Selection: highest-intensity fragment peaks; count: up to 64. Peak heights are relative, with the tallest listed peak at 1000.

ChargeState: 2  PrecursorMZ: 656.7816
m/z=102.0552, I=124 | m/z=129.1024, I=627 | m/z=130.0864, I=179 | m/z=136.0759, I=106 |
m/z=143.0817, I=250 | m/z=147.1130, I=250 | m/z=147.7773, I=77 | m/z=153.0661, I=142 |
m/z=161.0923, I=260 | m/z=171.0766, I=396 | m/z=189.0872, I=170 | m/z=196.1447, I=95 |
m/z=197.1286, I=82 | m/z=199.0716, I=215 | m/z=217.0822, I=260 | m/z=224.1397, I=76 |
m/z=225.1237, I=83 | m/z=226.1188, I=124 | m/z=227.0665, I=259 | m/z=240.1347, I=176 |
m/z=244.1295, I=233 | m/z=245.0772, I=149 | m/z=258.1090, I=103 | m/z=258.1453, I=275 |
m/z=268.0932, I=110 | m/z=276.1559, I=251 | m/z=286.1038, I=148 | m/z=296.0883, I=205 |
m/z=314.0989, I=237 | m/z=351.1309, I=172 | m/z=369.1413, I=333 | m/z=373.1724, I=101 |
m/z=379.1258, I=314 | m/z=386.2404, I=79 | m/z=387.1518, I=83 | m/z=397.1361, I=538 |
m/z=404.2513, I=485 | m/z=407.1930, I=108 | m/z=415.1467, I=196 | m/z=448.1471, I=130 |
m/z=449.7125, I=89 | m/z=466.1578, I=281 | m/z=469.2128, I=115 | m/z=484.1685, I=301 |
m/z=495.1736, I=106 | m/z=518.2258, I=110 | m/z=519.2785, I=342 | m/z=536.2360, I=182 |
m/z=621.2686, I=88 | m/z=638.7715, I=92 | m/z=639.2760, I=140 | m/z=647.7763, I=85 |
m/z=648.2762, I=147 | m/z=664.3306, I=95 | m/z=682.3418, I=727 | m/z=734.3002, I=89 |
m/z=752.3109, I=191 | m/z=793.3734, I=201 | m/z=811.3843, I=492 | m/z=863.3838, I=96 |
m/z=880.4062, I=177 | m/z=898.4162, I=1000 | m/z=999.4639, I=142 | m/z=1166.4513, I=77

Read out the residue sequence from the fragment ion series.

The precursor at m/z 656.7816, charge 2+, has a neutral mass of 1311.549 Da.

y fragments, read from the C-terminus, starting with one water and one proton (19.018):
y1 147.1130: +128.0952 = K
y2 276.1559: +129.0429 = E
y3 404.2513: +128.0954 = K
y4 519.2785: +115.0272 = D
y5 682.3418: +163.0633 = Y
y6 811.3843: +129.0425 = E
y7 898.4162: +87.0319 = S
y8 999.4639: +101.0477 = T
Intact peptide (MH+) less the final y ion: 313.09 = a gap of unknown composition

Series: b; read from: N-terminus; start: a proton (1.007):
b? 227.0665: +226.0592 = a gap of unknown composition
b? 314.0989: +87.0324 = S
b? 415.1467: +101.0478 = T
b? 1166.4513: +751.3046 = a gap of unknown composition
Spacing between the final b ion and MH+ minus water: 128.09 = K

Together the steps give (226.0592 Da)STSEYDKEK, with each open stretch written as its mass.

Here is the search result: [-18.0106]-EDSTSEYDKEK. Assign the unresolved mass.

- [-18.0106]-ED: calculated 226.059, observed 226.0592
Calculated mass 1311.547 Da; observed 1311.549 Da.

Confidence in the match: very high
Fragment annotation:
- 102.0552: imm. E
- 129.1024: y1-18
- 130.0864: y1-17
- 136.0759: imm. Y
- 147.1130: y1
- 161.0923: internal ST-28
- 171.0766: internal ST-18
- 189.0872: internal ST
- 199.0716: a2
- 217.0822: internal SE
- 227.0665: b2
- 244.1295: internal DK
- 258.1453: y2-18
- 276.1559: y2
- 286.1038: a3
- 296.0883: b3-18
- 314.0989: b3
- 373.1724: internal DKE
- 386.2404: y3-18
- 387.1518: a4
- 397.1361: b4-18
- 404.2513: y3
- 407.1930: internal YDK
- 415.1467: b4
- 449.7125: y7^2
- 484.1685: b5-18
- 495.1736: internal SEYD
- 519.2785: y4
- 536.2360: internal EYDK
- 647.7763: parent-18^2
- 664.3306: y5-18
- 682.3418: y5
- 793.3734: y6-18
- 811.3843: y6
- 880.4062: y7-18
- 898.4162: y7
- 999.4639: y8
- 1166.4513: b10